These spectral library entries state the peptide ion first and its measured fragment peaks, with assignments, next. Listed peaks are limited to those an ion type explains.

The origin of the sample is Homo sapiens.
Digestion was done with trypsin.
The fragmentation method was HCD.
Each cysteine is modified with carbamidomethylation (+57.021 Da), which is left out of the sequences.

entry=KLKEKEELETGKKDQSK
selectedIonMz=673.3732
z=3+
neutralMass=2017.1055
# m/z,Int.,Ion
129.1019,100,y1-H2O
667.7034,58,prec-NH3 3+
888.9628,32,y15 2+
667.3734,27,prec-H2O 3+
945.5062,24,y16 2+
824.9177,18,y14 2+
630.6746,16,y16 3+
891.4768,16,y8
446.2473,15,y8 2+
147.1124,13,y1
815.9117,7,y14-H2O 2+
477.2289,7,y4
101.0711,6,imm(Q)
936.9934,6,y16-NH3 2+
936.5062,6,b16 2+
605.3243,6,y5
828.9548,6,b14 2+
880.4631,6,y15-NH3 2+
499.7976,6,b8 2+
242.1853,5,b2
1020.5250,5,y9
362.2039,5,y3
790.4354,5,y7
592.9794,5,y15 3+
564.3091,5,b9 2+
173.0914,5,y3-NH3 2+
760.3909,4,y13 2+
345.1760,4,y3-NH3
Confidence in the match: 99%

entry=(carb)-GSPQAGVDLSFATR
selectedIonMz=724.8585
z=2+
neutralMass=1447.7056
# m/z,Int.,Ion
965.5053,100,y9
1036.5424,99,y10
226.1185,70,int(PQ)
809.4152,52,y7
694.3877,46,y6
581.3031,29,y5
1164.6022,23,y11
175.1190,22,y1
120.0807,22,imm(F)
1147.5764,21,y11-NH3
631.3314,20,y12 2+
297.1552,19,int(PQA)
908.4848,17,y8
395.1661,16,b4-H2O
267.1088,15,b3-H2O
129.1020,14,int(GV-CO)
354.1777,12,int(PQAG)
622.8167,12,y12-NH3 2+
198.1233,11,int(PQ-CO)
413.1808,10,b4
347.2038,10,y3
201.1232,8,int(LS)
295.1393,8,int(SPQ-H2O)
573.8013,8,y11-H2O 2+
167.0812,8,int(SP-H2O)
1261.6617,8,y12
157.0969,7,int(GV)
494.2708,7,y4
158.0922,6,y1-NH3
396.1506,5,b4-NH3
466.2048,5,b5-H2O
258.1556,5,y2-H2O
313.1503,5,int(SPQ)
568.2708,5,int(PQAGVD)
791.4084,5,y7-H2O
947.4987,5,y9-H2O
185.0916,5,int(SP)
257.1242,4,a3
890.4744,4,y8-H2O
484.2166,4,b5
453.2468,3,int(PQAGV)
Confidence in the match: 99%

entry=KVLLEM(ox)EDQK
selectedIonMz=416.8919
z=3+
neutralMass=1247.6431
# m/z,Int.,Ion
129.1034,100,y1-H2O
258.1467,74,y2-NH3
275.1734,58,y2
454.3419,52,b4
341.2569,49,b3
519.2439,48,y4
666.2836,36,y5
257.1632,33,y2-H2O
147.1139,31,y1
501.2335,29,y4-H2O
583.3858,27,b5
130.0874,19,y1-NH3
602.2835,19,y5-CH4SO
301.6455,17,y5-CH4SO 2+
323.2455,17,b3-H2O
777.3158,17,y6-H2O
426.3474,15,a4
324.2307,15,b3-NH3
795.3269,14,y6
844.4113,12,y7-CH4SO
395.5567,12,prec-CH4SO 3+
211.1456,10,b2-NH3
313.2626,10,a3
731.3298,9,y6-CH4SO
565.3788,9,b5-H2O
210.1622,6,b2-H2O
333.6443,6,y5 2+
437.3163,5,b4-NH3
Confidence in the match: 99%

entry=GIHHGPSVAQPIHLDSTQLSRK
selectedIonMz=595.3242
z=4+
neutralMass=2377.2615
# m/z,Int.,Ion
110.0718,100,imm(H)
143.1182,52,a2
934.4984,51,y8
856.4456,40,b9
503.3303,40,y4
1047.5823,39,y9
668.3267,35,b7-H2O
171.1132,31,b2
819.4704,30,y7
390.2466,28,y3
308.1730,27,b3
686.3385,26,b7
183.1495,25,int(PI-CO)
1184.6355,25,y10
200.1036,24,int(AQ)
502.2520,22,b5
251.1511,22,int(IH)
631.3911,22,y5
348.2042,22,int(PIH)
275.1252,21,int(HH)
984.5041,21,b10
767.3958,19,b8-H2O
290.1612,19,b3-H2O
445.2308,18,b4
785.4061,17,b8
223.1557,16,int(IH-CO)
417.2389,13,a4
697.8948,12,y12 2+
129.1027,11,y1-H2O
576.3151,11,int(PIHLD)
1394.7767,11,y12
147.1130,10,y1
757.4152,9,a8
732.4396,8,y6
195.0880,8,int(HG)
461.2875,8,int(PIHL)
459.2366,7,y8-NH3 2+
366.1775,7,int(HLD)
211.1440,7,int(PI)
828.4492,6,a9
127.0873,6,int(GP-CO)
753.4146,6,y13-NH3 2+
917.4787,6,y8-NH3
838.4328,5,b9-H2O
155.0818,3,int(GP)
802.4469,3,y7-NH3
303.2157,3,y2
242.1122,3,int(GPS)
300.1549,3,b6 2+
Confidence in the match: 99%